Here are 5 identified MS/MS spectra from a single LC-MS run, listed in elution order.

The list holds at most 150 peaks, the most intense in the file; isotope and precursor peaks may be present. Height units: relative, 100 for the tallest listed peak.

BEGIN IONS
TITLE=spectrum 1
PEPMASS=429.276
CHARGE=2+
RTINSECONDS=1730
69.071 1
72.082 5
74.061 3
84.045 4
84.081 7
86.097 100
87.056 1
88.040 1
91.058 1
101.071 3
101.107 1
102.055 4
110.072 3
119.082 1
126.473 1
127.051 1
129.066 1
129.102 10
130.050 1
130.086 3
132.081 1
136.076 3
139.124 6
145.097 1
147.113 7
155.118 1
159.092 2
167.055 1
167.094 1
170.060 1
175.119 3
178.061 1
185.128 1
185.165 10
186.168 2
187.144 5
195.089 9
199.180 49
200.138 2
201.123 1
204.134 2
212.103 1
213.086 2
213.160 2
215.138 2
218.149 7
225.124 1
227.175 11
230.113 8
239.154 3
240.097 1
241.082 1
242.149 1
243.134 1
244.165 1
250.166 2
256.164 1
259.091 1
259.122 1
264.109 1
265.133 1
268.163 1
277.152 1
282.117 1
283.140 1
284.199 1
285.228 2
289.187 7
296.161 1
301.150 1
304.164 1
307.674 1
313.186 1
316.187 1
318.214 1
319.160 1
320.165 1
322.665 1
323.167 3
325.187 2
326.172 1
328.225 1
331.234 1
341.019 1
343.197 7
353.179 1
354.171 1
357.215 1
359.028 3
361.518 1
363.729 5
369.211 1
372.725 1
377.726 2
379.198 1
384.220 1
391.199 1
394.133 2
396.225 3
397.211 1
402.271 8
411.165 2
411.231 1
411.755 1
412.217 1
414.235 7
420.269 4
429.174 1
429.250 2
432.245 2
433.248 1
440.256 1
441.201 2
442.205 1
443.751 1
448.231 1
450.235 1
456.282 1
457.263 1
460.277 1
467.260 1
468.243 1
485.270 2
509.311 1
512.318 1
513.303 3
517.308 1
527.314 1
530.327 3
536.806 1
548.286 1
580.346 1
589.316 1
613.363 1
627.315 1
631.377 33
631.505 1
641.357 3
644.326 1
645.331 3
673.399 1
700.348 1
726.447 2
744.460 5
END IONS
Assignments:
| m/z | ion |
|---|---|
| 74.06 | imm(T) |
| 84.05 | imm(Q-17) |
| 84.08 | imm(K-17) |
| 86.10 | imm(L/I) |
| 101.07 | imm(Q) |
| 101.11 | imm(K) |
| 129.10 | y1-18 |
| 130.09 | y1-17 |
| 147.11 | y1 |
| 185.13 | LA internal |
| 187.14 | LT-28 internal |
| 199.18 | a2 |
| 200.14 | y2-18 |
| 201.12 | y2-17 |
| 212.10 | TQ-18 internal |
| 215.14 | LT internal |
| 218.15 | y2 |
| 227.18 | b2 |
| 230.11 | TQ internal |
| 242.15 | QL internal |
| 256.16 | LAA internal |
| 289.19 | y3 |
| 313.19 | QLA internal |
| 325.19 | LTQ-18 internal |
| 328.23 | b3 |
| 343.20 | LTQ internal |
| 363.73 | y7-18^2 |
| 402.27 | y4 |
| 414.24 | TQLA internal |
| 420.27 | precursor-18^2 |
| 456.28 | b4 |
| 513.30 | y5-17 |
| 530.33 | y5 |
| 613.36 | y6-18 |
| 631.38 | y6 |
| 726.45 | y7-18 |
| 744.46 | y7 |
Peptide call: LLTQLAAK [99%]
Molecular formula: C39H72N10O11; Calculated mass: 856.5382 Da; Source protein: J domain-containing protein (SMACR_05979, A0A8S8ZX91); Observed mass: 856.537 Da; Order not shown by the fragments: none

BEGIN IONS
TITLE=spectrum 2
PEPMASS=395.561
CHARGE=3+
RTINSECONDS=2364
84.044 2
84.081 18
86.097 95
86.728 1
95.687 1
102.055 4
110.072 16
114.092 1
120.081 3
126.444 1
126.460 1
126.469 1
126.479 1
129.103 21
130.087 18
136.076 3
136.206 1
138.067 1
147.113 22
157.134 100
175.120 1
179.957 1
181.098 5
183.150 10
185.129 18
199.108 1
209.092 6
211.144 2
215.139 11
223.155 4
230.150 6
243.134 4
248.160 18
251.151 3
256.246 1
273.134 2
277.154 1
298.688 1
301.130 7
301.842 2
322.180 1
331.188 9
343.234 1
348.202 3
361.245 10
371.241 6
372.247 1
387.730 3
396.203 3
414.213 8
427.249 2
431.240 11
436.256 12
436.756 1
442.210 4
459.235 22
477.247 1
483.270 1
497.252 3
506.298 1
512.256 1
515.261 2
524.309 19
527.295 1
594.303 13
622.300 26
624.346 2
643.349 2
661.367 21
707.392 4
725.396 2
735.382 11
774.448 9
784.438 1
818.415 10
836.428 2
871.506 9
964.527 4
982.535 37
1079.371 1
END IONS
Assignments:
| m/z | ion |
|---|---|
| 84.04 | imm(E-18) |
| 84.08 | imm(K-17) |
| 86.10 | imm(L/I) |
| 102.06 | imm(E) |
| 110.07 | imm(H) |
| 129.10 | y1-18 |
| 130.09 | y1-17 |
| 136.08 | imm(Y) |
| 147.11 | y1 |
| 157.13 | a2 |
| 183.15 | PL-28 internal |
| 185.13 | b2 |
| 211.14 | PL internal |
| 215.14 | LT internal |
| 223.16 | LH-28 internal |
| 230.15 | y2-18 |
| 243.13 | IE internal |
| 248.16 | y2 |
| 251.15 | LH internal |
| 273.13 | HY-28 internal |
| 277.15 | YL internal |
| 301.13 | HY internal |
| 322.18 | b6-18^2 |
| 331.19 | b6^2 |
| 343.23 | y3-18 |
| 348.20 | PLH internal |
| 361.25 | y3 |
| 387.73 | y6^2 |
| 414.21 | LHY internal |
| 427.25 | y7-18^2 |
| 436.26 | y7^2 |
| 436.76 | y7^2 isotope |
| 477.25 | EPLH internal |
| 506.30 | b5-18 |
| 515.26 | HYLT internal |
| 524.31 | b5 |
| 527.30 | LHYL internal |
| 661.37 | b6 |
| 725.40 | PLHYLT internal |
| 774.45 | y6 |
| 871.51 | y7 |
| 982.54 | y8-18 |
Peptide call: AIEPLHYLTK [99%]
Molecular formula: C56H89N13O15; Calculated mass: 1183.6601 Da; Source protein: Exocyst complex protein EXO70 (SMACR_01850, A0A8S9A795); Observed mass: 1183.661 Da; Order not shown by the fragments: A1-I2

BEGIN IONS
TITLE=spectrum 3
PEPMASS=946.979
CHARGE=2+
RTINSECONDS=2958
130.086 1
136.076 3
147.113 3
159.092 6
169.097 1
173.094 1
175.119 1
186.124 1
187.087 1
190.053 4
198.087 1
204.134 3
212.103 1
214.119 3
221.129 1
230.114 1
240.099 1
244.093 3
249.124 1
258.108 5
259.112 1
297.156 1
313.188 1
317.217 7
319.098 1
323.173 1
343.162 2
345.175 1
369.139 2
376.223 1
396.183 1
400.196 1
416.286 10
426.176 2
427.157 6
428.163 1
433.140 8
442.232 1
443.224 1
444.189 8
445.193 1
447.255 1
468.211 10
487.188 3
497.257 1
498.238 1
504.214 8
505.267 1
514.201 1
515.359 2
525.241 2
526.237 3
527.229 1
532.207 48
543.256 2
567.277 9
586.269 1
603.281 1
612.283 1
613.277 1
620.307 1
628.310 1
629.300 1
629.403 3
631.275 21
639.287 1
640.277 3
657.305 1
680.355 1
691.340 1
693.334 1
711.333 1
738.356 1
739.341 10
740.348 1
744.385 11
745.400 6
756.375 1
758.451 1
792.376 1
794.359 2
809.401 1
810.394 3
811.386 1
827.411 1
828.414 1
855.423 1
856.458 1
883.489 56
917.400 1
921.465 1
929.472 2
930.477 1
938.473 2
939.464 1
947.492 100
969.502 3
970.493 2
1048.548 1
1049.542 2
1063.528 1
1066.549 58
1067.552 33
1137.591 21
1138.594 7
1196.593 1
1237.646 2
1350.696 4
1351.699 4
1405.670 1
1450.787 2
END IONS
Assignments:
| m/z | ion |
|---|---|
| 130.09 | y1-17 |
| 147.11 | y1 |
| 159.09 | imm(W) |
| 230.11 | a2 |
| 240.10 | b2-18 |
| 258.11 | b2 |
| 259.11 | b2 isotope |
| 297.16 | QPA internal |
| 313.19 | VNV internal |
| 323.17 | PPQ internal |
| 376.22 | y3 |
| 400.20 | WVN internal |
| 426.18 | b3-18 |
| 427.16 | b3-17 |
| 428.16 | b3-17 isotope |
| 444.19 | b3 |
| 445.19 | b3 isotope |
| 447.26 | y4 |
| 525.24 | b4-18 |
| 526.24 | b4-17 |
| 543.26 | b4 |
| 620.31 | PPQPAE internal |
| 639.29 | b5-18 |
| 640.28 | b5-17 |
| 657.31 | b5 |
| 738.36 | b6-18 |
| 739.34 | b6-17 |
| 740.35 | b6-17 isotope |
| 744.39 | y7 |
| 756.38 | b6 |
| 809.40 | b7-18 |
| 810.39 | b7-17 |
| 827.41 | b7 |
| 828.41 | b7 isotope |
| 855.42 | y8-17 |
| 938.47 | precursor-17^2 |
| 969.50 | y9 |
| 1048.55 | y10-18 |
| 1049.54 | y10-17 |
| 1066.55 | y10 |
| 1067.55 | y10 isotope |
| 1137.59 | y11 |
| 1138.59 | y11 isotope |
| 1350.70 | y13 |
| 1351.70 | y13 isotope |
Peptide call: QEWVNVAPPQPAEATQK [99%]
Molecular formula: C84H129N23O27; Calculated mass: 1891.9428 Da; Source protein: Apopolysialoglycoprotein (SMACR_05449, A0A8S8ZNN6); Observed mass: 1891.943 Da; Order not shown by the fragments: Q1-E2, P9-Q10, P11-E13, T15-Q16

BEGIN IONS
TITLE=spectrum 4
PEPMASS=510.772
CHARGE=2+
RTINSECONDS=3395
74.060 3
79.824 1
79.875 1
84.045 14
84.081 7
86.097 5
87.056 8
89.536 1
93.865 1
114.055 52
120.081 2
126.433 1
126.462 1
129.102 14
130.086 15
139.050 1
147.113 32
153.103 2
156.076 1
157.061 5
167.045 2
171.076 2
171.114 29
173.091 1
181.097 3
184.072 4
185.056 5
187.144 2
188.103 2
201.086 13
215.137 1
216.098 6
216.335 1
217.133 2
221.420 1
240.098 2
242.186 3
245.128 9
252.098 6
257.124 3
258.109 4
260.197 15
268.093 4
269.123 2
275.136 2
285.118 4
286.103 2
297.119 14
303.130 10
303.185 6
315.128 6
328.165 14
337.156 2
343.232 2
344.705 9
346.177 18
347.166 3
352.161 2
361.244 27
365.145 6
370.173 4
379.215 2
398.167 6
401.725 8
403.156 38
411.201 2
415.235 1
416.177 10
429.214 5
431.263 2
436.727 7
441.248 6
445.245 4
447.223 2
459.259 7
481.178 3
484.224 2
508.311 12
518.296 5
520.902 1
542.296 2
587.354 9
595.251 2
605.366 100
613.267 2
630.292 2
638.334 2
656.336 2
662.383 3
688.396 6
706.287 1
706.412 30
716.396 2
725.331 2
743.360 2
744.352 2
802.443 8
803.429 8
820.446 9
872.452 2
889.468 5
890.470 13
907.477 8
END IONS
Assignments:
| m/z | ion |
|---|---|
| 74.06 | imm(T) |
| 84.08 | imm(K-17) |
| 86.10 | imm(L/I) |
| 87.06 | imm(N) |
| 114.06 | b1 |
| 120.08 | imm(F) |
| 129.10 | y1-18 |
| 130.09 | y1-17 |
| 147.11 | y1 |
| 173.09 | a2 |
| 187.14 | TL-28 internal |
| 188.10 | NT-28 internal |
| 201.09 | b2 |
| 215.14 | TL internal |
| 216.10 | NT internal |
| 217.13 | PF-28 internal |
| 242.19 | y2-18 |
| 245.13 | PF internal |
| 260.20 | y2 |
| 285.12 | SNT-18 internal |
| 297.12 | b3-18 |
| 303.13 | SNT internal |
| 303.19 | y5^2 |
| 315.13 | b3 |
| 328.17 | TPF-18 internal |
| 343.23 | y3-18 |
| 344.71 | y6-18^2 |
| 346.18 | TPF internal |
| 361.24 | y3 |
| 398.17 | b4-18 |
| 401.73 | y7-18^2 |
| 416.18 | b4 |
| 445.25 | y8-18^2 |
| 447.22 | TPFT internal |
| 459.26 | PFTL internal |
| 508.31 | y4 |
| 587.35 | y5-18 |
| 605.37 | y5 |
| 688.40 | y6-18 |
| 706.41 | y6 |
| 802.44 | y7-18 |
| 803.43 | y7-17 |
| 820.45 | y7 |
| 889.47 | y8-18 |
| 907.48 | y8 |
Peptide call: [+42.0106]-ASNTPFTLK [99%]
Molecular formula: C46H73N11O15; Calculated mass: 1019.5288 Da; Source protein: D-xylose 1-dehydrogenase (NADP(+), D-xylono-1,5-lactone-forming) (SMACR_02411, A0A8S8ZI70); Observed mass: 1019.529 Da; Order not shown by the fragments: none

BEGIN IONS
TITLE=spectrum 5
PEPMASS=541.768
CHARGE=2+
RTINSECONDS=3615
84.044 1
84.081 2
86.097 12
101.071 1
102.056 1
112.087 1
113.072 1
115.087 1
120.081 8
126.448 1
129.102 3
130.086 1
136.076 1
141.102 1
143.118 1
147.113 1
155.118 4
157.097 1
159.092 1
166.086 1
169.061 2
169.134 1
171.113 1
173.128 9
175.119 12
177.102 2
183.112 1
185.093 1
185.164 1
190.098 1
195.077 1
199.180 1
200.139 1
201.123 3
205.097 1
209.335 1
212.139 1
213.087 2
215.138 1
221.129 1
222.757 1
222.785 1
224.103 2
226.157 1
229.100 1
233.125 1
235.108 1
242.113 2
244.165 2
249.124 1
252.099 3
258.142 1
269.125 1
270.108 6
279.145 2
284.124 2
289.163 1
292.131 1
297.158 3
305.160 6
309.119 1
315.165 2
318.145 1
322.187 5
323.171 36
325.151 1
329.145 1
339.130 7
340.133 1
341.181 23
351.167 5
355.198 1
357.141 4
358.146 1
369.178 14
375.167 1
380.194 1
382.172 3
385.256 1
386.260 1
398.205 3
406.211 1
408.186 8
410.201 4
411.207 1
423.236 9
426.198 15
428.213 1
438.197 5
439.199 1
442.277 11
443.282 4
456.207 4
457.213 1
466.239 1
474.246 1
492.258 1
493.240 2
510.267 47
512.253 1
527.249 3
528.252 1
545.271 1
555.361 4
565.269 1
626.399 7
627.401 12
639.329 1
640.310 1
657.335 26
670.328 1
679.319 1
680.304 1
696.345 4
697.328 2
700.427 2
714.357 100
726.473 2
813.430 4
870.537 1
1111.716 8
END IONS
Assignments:
| m/z | ion |
|---|---|
| 84.04 | a1 |
| 101.07 | imm(Q) |
| 112.09 | imm(R-17) |
| 120.08 | imm(F) |
| 129.10 | VG-28 internal |
| 157.10 | VG internal |
| 169.06 | b2 |
| 173.13 | TV-28 internal |
| 175.12 | y1 |
| 177.10 | GF-28 internal |
| 183.11 | TV-18 internal |
| 201.12 | TV internal |
| 205.10 | GF internal |
| 221.13 | TF-28 internal |
| 235.11 | FS internal |
| 242.11 | a3 |
| 249.12 | TF internal |
| 252.10 | b3-18 |
| 258.14 | GTV internal |
| 270.11 | b3 |
| 292.13 | GFS internal |
| 305.16 | y2-17 |
| 315.17 | GTVG internal |
| 322.19 | y2 |
| 341.18 | a4 |
| 351.17 | b4-18 |
| 369.18 | b4 |
| 398.21 | a5 |
| 406.21 | y3-17 |
| 408.19 | b5-18 |
| 423.24 | y3 |
| 426.20 | b5 |
| 492.26 | y4-18 |
| 493.24 | y4-17 |
| 510.27 | y4 |
| 639.33 | y5-18 |
| 640.31 | y5-17 |
| 657.34 | y5 |
| 696.35 | y6-18 |
| 697.33 | y6-17 |
| 714.36 | y6 |
| 813.43 | y7 |
Peptide call: [-17.0265]-QGTVGFSTFR [99%]
Molecular formula: C49H71N13O15; Calculated mass: 1081.5193 Da; Source protein: DUF7918 domain-containing protein (SMACR_03396, A0A8S8ZWK4); Observed mass: 1081.521 Da; Order not shown by the fragments: Q1-G2

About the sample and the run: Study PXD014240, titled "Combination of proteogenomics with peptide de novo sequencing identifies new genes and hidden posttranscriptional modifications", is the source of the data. Sample from Sordaria macrospora. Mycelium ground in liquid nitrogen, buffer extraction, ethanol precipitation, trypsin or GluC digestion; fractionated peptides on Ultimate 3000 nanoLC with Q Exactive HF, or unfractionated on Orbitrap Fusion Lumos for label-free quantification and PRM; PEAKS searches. Recorded for this sample: strain: R19027 (wild type); genotype: wild type; genome: PRJNA391581; material: mycelium; time: 7 days; medium: BMM liquid medium; method: trypsin digestion, pH 8. The digestion used trypsin.